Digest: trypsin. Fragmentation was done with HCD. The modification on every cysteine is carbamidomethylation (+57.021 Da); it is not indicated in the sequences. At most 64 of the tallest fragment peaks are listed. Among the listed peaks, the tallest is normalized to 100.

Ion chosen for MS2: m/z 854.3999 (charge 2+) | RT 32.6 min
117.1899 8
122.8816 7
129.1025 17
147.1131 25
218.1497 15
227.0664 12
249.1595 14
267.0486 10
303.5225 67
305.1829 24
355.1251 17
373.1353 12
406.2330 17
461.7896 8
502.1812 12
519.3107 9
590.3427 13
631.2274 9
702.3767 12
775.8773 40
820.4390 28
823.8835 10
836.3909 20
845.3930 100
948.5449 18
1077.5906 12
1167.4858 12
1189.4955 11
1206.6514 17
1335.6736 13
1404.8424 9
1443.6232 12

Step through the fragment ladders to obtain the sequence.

Taking the precursor at m/z 854.3999 with its charge of 2+, we get a neutral mass of 1706.785 Da.

y series from the C-terminal end, starting value H2O + H+ (19.018):
y1 147.1131: +128.0953 = K
y2 218.1497: +71.0366 = A
y3 305.1829: +87.0332 = S
y4 406.2330: +101.0501 = T
y5 519.3107: +113.0777 = L/I
y6 590.3427: +71.0320 = A
y8 820.4390: +230.0963 = perhaps E + T, or M + V (order unknown)
y9 948.5449: +128.1059 = K
y10 1077.5906: +129.0457 = E
y12 1335.6736: +258.0830 = a gap consistent with E + E
Intact peptide (MH+) less the final y ion: 372.12 = a gap, not read here

The b ladder begins at 1.007 (a proton) and is read from the N-terminus:
b(n) 373.1353: +372.1280 = a gap, not read here
b(n) 502.1812: +129.0459 = E
b(n) 631.2274: +129.0462 = E
b(n) 1189.4955: +558.2681 = a gap, not read here

Result: [gap 372.1280]EEEK[gap 230.0963]ALTSAK, incomplete where a mass is shown. I and L are not distinguished.

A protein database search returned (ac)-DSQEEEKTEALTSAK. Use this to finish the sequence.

- (ac)-DSQ: calculated 372.128, observed 372.1280
- TE: calculated 230.090, observed 230.0963
The whole peptide comes to 1706.785 Da, against 1706.785 measured.

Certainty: high
What each peak is:
y1-H2O 129.10
y1 147.11
y2 218.15
b2-H2O 227.07
y3 305.18
b3-H2O 355.13
b3 373.14
y4 406.23
b4 502.18
y5 519.31
y6 590.34
b5 631.23
y7-NH3 702.38
y14++ 775.88
y8 820.44
prec-H2O++ 845.39
y9 948.54
y10 1077.59
b10 1189.50
y12 1335.67